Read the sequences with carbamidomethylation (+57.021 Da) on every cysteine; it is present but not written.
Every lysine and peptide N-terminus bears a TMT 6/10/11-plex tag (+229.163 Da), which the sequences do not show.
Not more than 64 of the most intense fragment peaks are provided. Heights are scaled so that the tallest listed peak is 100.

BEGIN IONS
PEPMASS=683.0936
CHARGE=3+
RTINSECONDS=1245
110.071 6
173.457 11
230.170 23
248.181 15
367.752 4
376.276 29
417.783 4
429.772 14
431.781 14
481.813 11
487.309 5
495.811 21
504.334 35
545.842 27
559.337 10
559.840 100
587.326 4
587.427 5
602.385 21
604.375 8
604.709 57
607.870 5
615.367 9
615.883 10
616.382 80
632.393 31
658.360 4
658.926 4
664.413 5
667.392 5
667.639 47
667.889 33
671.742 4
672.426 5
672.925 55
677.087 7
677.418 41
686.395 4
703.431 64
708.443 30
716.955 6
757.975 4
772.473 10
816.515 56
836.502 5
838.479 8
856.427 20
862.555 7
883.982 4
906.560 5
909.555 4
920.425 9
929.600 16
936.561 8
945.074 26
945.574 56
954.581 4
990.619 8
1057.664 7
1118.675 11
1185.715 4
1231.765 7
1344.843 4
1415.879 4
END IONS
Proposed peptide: KFQQQILAQQK
Certainty: 99%
Calculated mass: 2046.2558 Da; Intensity explained: 60%; Bonds covered: 10 of 10; Neutral mass: 2046.259 Da; Stretches of unproven order: none
Explained peaks: 559.840 b5^2, 616.382 b6^2, 703.431 y4, 816.515 y5, 672.925 b7^2, 677.418 p-NH3^3, 504.334 y2, 632.393 y3, 708.443 b8^2, 376.276 y1, 230.170 cleaved tag, 495.811 b4^2, 929.600 y6, 431.781 b3^2, 1118.675 b5, 772.473 b9^2, 615.367 y3-NH3, 990.619 b4, 677.087 p-H2O^3, 1057.664 y7, 862.555 b3, 1231.765 b6, 836.502 b10^2, 664.413 b7-NH3^2, 587.427 b1, 487.309 y2-NH3, 607.870 b6-NH3^2, 1415.879 b8, 1344.843 b7, 367.752 b2^2, 1185.715 y8

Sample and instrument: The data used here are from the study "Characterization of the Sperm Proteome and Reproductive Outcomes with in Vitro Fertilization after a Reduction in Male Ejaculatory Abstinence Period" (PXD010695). The sample analysed here came from Homo sapiens. Recorded for this sample: material: sperm from semen; clinical group: normal. The proteins underwent trypsin digestion. Acquired on Orbitrap Fusion with HCD.